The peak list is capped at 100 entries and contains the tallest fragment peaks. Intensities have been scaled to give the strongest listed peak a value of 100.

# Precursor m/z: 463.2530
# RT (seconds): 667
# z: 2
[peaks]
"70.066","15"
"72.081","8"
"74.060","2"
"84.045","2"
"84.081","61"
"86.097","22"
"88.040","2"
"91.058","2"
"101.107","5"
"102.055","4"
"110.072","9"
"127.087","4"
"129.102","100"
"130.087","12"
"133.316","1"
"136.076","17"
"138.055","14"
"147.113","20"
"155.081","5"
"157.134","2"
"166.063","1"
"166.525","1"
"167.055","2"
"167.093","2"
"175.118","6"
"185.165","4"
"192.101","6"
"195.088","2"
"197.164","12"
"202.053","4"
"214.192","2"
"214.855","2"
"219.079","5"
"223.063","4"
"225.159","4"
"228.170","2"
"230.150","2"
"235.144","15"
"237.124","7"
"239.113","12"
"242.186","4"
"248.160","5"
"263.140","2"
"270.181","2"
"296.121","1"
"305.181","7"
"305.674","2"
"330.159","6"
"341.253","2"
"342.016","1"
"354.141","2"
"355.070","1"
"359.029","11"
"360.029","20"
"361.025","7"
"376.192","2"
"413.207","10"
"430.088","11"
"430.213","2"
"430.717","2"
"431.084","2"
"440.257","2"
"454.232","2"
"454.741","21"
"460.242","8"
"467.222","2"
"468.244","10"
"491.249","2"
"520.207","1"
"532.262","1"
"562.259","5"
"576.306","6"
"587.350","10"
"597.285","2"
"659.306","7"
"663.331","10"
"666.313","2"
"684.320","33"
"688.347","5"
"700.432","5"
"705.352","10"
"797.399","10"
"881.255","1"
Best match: KISEYGTK (confidence 99%)
Calculated mass: 924.4916 Da
Precursor error: -0.2 ppm
Share of listed intensity explained: 53%
Bonds covered: 7 of 7
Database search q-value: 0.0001
Precursor neutral mass: 924.491 Da
Marked peaks:
74.060 → immonium T
84.045 → immonium E-H2O
84.081 → immonium K-NH3
86.097 → immonium L/I
101.107 → a1
102.055 → immonium E
129.102 → y1-H2O
130.087 → y1-NH3
136.076 → immonium Y
147.113 → y1
214.192 → a2
225.159 → b2-NH3
230.150 → y2-H2O
242.186 → b2
248.160 → y2
305.181 → y3
454.741 → precursor-NH3(2+)
468.244 → y4
597.285 → y5
666.313 → y6-H2O
684.320 → y6
797.399 → y7

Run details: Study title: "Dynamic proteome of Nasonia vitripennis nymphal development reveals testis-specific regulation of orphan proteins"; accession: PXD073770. In terms of species, the sample is from Nasonia vitripennis. The enzyme used for digestion was trypsin. Instrument = Q Exactive HF.